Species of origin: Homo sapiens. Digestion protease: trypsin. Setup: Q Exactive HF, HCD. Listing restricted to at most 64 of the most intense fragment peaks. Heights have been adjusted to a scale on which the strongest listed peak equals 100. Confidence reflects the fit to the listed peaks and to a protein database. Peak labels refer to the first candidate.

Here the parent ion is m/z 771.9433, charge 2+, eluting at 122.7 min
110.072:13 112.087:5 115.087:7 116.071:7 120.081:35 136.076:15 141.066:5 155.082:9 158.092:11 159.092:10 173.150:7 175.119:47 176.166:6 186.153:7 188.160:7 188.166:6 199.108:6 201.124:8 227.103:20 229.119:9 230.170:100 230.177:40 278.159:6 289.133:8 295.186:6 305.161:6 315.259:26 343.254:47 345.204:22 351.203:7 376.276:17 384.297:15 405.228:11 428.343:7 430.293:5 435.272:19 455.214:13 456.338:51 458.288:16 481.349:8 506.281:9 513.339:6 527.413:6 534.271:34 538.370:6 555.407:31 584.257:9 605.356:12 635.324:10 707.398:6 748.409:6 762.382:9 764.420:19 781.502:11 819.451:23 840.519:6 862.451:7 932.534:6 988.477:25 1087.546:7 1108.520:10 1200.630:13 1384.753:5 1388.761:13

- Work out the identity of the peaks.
  imm(R-NH3) (112.087); y1-NH3 (158.092); y1 (175.119); cleaved tag (230.170); y2-NH3 (289.133); a1 (315.259); b1 (343.254); y3 (405.228); a2 (428.343); internal PEID (455.214); b2 (456.338); a3 (527.413); y4 (534.271); b3 (555.407); internal PEIDE (584.257); y6 (762.382); b5 (781.502); y8 (988.477); y9 (1087.546); y10 (1200.630)

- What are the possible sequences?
    (tmt)-LLVPEIDEVMR [very high, 99%]
Further peaks fit a co-eluting peptide: (tmt)-FEELNMDLFR/2 at m/z 771.90, with y3 (435.272); b2 (506.281); b3 (635.324); b4 (748.409); b5 (862.451); b7 (1108.520)